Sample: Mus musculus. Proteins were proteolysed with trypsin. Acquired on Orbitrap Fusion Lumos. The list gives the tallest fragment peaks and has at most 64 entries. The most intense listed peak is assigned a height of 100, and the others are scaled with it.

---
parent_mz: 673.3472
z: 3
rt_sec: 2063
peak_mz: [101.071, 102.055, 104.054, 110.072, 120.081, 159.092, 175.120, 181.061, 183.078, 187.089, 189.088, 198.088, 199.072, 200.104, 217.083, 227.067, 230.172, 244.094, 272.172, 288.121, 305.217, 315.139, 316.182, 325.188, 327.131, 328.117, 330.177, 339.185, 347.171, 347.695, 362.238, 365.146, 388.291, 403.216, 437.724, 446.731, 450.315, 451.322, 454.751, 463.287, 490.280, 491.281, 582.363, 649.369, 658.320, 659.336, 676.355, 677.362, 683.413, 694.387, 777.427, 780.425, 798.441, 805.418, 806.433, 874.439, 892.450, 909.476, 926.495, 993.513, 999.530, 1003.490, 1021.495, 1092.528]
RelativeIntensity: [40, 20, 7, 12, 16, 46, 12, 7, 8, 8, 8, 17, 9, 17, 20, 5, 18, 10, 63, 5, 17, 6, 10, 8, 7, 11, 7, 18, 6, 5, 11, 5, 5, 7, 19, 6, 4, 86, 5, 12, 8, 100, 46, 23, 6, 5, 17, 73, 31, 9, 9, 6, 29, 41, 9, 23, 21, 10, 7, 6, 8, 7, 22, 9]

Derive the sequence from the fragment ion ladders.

From precursor m/z 673.3472 and charge 3+, the neutral mass comes to 2017.020 Da.

The y series goes from the C-terminus, and its starting value is water plus a proton (19.018):
y1 451.322: +432.304 = K(+304.21)
y2 582.363: +131.041 = M
y3 683.413: +101.050 = T
y4 798.441: +115.028 = D
y5 926.495: +128.054 = Q
Step from the final y ion to the whole peptide (MH+): 1091.53 = a gap of unknown composition

From a start of one proton (1.007), the b ions read from the N-terminal end:
b1 362.238: +361.231 = G with the terminal +304.21
b2 491.281: +129.043 = E
b3 677.362: +186.081 = W
b4 805.418: +128.056 = Q
b5 892.450: +87.032 = S
b6 1021.495: +129.045 = E
b7 1092.528: +71.033 = A

Sequence matched: [+304.2071]-GEWQSEAQDTMK[+304.2071] (theoretical mass 2017.007 Da).

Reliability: secure
Fragment matches: Q immonium at 101.071, E immonium at 102.055, M immonium at 104.054, W immonium at 159.092, internal-SE-CO at 189.088, internal-SE-H2O at 199.072, internal-AQ at 200.104, internal-SE at 217.083, internal-QD at 244.094, internal-SEA at 288.121, intact tag at 305.217, b(1) at 362.238, y(1) at 451.322, y(5)-H2O^2 at 454.751, a(2) at 463.287, b(2) at 491.281, y(2) at 582.363, a(3) at 649.369, b(3) at 677.362, y(3) at 683.413, a(4) at 777.427, y(4)-H2O at 780.425, y(4) at 798.441, b(4) at 805.418, b(5)-H2O at 874.439, b(5) at 892.450, y(5)-NH3 at 909.476, y(5) at 926.495, b(6)-H2O at 1003.490, b(6) at 1021.495, b(7) at 1092.528